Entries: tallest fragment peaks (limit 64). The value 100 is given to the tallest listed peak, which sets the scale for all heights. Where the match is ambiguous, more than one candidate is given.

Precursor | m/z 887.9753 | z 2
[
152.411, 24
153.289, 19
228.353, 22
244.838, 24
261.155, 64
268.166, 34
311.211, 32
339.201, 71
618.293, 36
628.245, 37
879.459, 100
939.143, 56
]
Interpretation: GPLAVNTRPSSSFSINK (low, 60%); or something unlisted (low, 40%)
Explained peaks:
y2 261.155
b3 268.166
b4 339.201
precursor-NH3(2+) 879.459

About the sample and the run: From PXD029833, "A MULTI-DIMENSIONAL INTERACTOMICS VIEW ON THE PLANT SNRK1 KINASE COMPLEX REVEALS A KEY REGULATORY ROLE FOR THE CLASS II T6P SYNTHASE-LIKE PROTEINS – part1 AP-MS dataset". Species sampled: Arabidopsis thaliana. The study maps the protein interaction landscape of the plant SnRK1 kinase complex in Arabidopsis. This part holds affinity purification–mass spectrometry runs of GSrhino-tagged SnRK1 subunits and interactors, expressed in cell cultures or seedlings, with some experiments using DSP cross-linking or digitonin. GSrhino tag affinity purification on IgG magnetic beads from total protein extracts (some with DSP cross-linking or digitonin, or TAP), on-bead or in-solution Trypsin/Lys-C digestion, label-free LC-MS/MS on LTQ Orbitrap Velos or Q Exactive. The digesting enzyme was trypsin.